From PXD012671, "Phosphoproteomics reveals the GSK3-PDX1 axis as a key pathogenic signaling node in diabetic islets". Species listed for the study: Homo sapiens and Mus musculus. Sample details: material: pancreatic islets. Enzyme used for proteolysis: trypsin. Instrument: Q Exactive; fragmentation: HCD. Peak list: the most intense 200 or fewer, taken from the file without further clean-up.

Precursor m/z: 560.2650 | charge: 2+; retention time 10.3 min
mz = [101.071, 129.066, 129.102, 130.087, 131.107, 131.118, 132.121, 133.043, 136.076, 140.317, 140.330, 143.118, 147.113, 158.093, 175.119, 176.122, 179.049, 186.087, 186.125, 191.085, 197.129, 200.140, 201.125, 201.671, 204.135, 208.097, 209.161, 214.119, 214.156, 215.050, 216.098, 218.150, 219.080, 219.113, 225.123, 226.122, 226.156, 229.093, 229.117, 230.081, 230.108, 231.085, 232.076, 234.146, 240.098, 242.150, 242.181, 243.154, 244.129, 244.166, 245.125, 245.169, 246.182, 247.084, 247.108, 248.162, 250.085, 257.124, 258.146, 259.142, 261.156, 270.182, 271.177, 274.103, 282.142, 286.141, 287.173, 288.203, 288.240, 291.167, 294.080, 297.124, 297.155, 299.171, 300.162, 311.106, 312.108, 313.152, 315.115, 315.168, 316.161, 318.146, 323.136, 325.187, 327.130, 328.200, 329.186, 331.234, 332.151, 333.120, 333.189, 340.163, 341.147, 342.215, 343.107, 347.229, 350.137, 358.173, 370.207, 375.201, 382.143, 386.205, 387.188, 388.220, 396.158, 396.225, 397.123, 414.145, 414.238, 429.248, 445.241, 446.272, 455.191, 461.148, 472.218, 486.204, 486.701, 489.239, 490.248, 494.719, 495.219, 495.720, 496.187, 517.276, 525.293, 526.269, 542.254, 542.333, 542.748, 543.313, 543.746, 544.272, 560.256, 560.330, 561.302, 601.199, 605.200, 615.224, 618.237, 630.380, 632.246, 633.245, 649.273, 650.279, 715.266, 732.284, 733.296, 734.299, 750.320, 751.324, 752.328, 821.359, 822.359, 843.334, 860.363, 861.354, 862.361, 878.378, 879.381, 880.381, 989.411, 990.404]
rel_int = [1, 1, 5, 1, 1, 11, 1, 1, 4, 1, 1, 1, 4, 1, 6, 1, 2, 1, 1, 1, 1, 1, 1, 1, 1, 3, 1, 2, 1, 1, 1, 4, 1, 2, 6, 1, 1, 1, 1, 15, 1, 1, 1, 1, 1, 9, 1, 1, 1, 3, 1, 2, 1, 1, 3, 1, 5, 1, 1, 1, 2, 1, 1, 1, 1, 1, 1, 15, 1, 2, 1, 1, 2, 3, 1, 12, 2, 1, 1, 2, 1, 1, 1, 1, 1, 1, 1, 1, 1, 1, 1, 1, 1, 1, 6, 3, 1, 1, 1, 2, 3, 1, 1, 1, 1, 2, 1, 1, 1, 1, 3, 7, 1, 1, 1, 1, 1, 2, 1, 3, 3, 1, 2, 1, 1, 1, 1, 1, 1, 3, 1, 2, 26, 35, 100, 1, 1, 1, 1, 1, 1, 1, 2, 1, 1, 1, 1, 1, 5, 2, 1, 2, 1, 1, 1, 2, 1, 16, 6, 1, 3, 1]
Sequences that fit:
- LQGATC[Carbamidomethyl]NNNK | secure
Mods: carbamidomethylation on C6
Calculated mass: 1118.5139 Da
Error: +1.4 ppm
Bonds covered: 8 of 9
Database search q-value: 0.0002
Protein: Cytoplasmic dynein 1 heavy chain 1 (DYNC1H1, Q14204)
Protein positions: 4565-4574
Neutral mass: 1118.515 Da
Interpreted peaks:
- 878.378: y8
- 242.150: b2
- 879.381: y8 M+1
- 225.123: b2-17
- 129.102: y1-18
- 750.320: y6
- 147.113: y1
- 299.171: b3
- 494.719: y9-18^2
- 989.411: y9-17
- 495.219: y9-18^2 M+1
- 649.273: y5
- 489.239: y4
- 861.354: y8-17
- 821.359: y7
- 261.156: y2
- 751.324: y6 M+1
- 375.201: y3
- 880.381: y8 M+2
- 130.087: y1-17
- 214.156: a2
- 271.177: a3
- 650.279: y5 M+1
- 632.246: y5-17
- 257.124: internal-QGA
- 860.363: y8-18
- 243.154: b2 M+1
- 862.361: y8-17 M+1
- 472.218: y4-17
- 358.173: y3-17
- 822.359: y7 M+1
- 244.129: y2-17
- 101.071: Q immonium
- 370.207: b4
- 342.215: a4
- 733.296: y6-17
- 752.328: y6 M+2
- 633.245: y5-17 M+1
- 734.299: y6-17 M+1
- 495.720: y9-18^2 M+2
- 133.043: C(cam) immonium
- 333.120: internal-ATC[Carbamidomethyl]
- 282.142: b3-17